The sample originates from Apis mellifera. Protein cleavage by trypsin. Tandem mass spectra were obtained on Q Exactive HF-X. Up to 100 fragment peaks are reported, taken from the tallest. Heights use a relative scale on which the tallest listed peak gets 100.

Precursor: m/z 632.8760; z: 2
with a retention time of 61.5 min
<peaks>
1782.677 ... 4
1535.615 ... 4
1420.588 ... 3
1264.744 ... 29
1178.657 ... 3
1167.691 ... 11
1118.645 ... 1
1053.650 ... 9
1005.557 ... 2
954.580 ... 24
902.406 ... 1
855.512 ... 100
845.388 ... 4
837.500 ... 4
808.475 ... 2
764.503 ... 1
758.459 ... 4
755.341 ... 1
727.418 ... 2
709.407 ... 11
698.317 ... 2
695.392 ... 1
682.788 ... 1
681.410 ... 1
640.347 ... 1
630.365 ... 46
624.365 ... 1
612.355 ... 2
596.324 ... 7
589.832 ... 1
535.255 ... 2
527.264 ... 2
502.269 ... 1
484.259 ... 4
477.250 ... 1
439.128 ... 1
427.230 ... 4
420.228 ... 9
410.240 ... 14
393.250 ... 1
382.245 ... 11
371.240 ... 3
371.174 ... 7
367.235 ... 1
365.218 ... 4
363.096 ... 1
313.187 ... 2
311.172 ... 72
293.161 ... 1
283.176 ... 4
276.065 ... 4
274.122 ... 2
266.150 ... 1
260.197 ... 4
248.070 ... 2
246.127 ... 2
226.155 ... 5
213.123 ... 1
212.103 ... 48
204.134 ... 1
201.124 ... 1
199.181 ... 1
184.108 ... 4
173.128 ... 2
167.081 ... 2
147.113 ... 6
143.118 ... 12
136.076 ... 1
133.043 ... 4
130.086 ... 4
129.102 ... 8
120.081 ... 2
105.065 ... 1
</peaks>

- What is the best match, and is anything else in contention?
  PNVVPKPLC[Carbamidomethyl]IK, secure, 99%

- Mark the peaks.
  129.102 y1-H2O; 130.086 y1-NH3; 133.043 immonium C(cam); 147.113 y1; 184.108 a2; 212.103 b2; 226.155 PK internal; 246.127 LC[Carbamidomethyl]-CO internal; 260.197 y2; 274.122 LC[Carbamidomethyl] internal; 283.176 a3; 293.161 b3-H2O; 311.172 b3; 313.187 NVV internal; 371.174 PLC[Carbamidomethyl] internal; 382.245 a4; 410.240 b4; 420.228 y3; 484.259 PLC[Carbamidomethyl]I internal; 596.324 PKPLC[Carbamidomethyl] internal; 624.365 precursor-NH3^2; 630.365 y5; 709.407 PKPLC[Carbamidomethyl]I internal; 758.459 y6; 855.512 y7; 954.580 y8; 1005.557 b9; 1053.650 y9; 1118.645 b10; 1167.691 y10; 1264.744 precursor